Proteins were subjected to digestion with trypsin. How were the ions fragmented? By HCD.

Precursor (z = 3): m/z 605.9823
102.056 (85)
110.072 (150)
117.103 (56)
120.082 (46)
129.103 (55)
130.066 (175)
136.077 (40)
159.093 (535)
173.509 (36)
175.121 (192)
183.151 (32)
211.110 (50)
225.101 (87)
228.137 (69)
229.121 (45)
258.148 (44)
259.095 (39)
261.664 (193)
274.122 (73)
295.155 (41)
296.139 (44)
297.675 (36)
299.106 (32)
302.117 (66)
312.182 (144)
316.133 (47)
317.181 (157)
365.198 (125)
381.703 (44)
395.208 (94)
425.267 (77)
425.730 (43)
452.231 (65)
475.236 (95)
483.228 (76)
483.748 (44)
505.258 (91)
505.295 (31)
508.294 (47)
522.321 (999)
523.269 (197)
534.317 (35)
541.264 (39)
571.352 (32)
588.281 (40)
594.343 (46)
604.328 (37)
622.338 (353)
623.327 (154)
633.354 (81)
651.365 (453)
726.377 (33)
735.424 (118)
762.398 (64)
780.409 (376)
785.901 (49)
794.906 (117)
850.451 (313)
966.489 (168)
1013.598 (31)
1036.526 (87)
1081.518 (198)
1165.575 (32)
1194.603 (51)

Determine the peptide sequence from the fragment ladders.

The 3+ precursor at m/z 605.9823 corresponds to a neutral mass of 1814.925 Da.

Reading from the C-terminal end, the y series starts at water plus a proton (19.018):
y1 175.121: +156.103 = R
y2 312.182: +137.061 = H
y3 425.267: +113.085 = L/I
y4 522.321: +97.054 = P
y5 651.365: +129.044 = E
y6 780.409: +129.044 = E
y7 966.489: +186.080 = W
y8 1081.518: +115.029 = D
y9 1194.603: +113.085 = L/I
The last y ion falls 621.33 short of MH+, which corresponds to an unread stretch

b ladder, starting at 1.007 for a proton, read from the N-terminus:
b2 228.137: +227.130 = a mass that would fit A + R, or L/I + N, or Q + V
b3 365.198: +137.061 = H
b4 452.231: +87.033 = S
b5 523.269: +71.038 = A
b6 622.338: +99.069 = V
b7 735.424: +113.086 = L/I
b8 850.451: +115.027 = D
b9 1036.526: +186.075 = W
b10 1165.575: +129.049 = E

Combined: <227.130>HSAVLDWEEPLHR. These steps give only the mass of each gap. I and L are not distinguished.

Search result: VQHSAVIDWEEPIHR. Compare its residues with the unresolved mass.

- VQ: calculated 227.127, observed 227.130
Its calculated mass is 1814.906 Da, and the precursor gives 1814.925.

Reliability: near certain
Peak labels: 175.121 (y(1)), 312.182 (y(2)), 425.267 (y(3)), 522.321 (y(4)), 261.664 (y(4)++), 651.365 (y(5)), 780.409 (y(6)), 966.489 (y(7)), 483.748 (y(7)++), 1081.518 (y(8)), 541.264 (y(8)++), 1194.603 (y(9)), 726.377 (y(12)++), 794.906 (y(13)++), 228.137 (b(2)), 365.198 (b(3)), 452.231 (b(4)), 523.269 (b(5)), 622.338 (b(6)), 735.424 (b(7)), 850.451 (b(8)), 425.730 (b(8)++), 1036.526 (b(9)), 1165.575 (b(10)), 295.155 (y(2)-NH3), 505.295 (y(4)-NH3), 633.354 (y(5)-H2O), 317.181 (y(5)-H2O++), 762.398 (y(6)-H2O), 381.703 (y(6)-H2O++), 475.236 (y(7)-NH3++), 785.901 (y(13)-H2O++), 211.110 (b(2)-NH3), 505.258 (b(5)-H2O), 604.328 (b(6)-H2O), 594.343 (a(6)), 225.101 (int HS), 229.121 (int ID), 258.148 (int SAV), 259.095 (int EE), 274.122 (int DW-CO), 296.139 (int HSA), 302.117 (int DW), 316.133 (int WE), 395.208 (int HSAV), 102.056 (E immonium), 110.072 (H immonium), 159.093 (W immonium)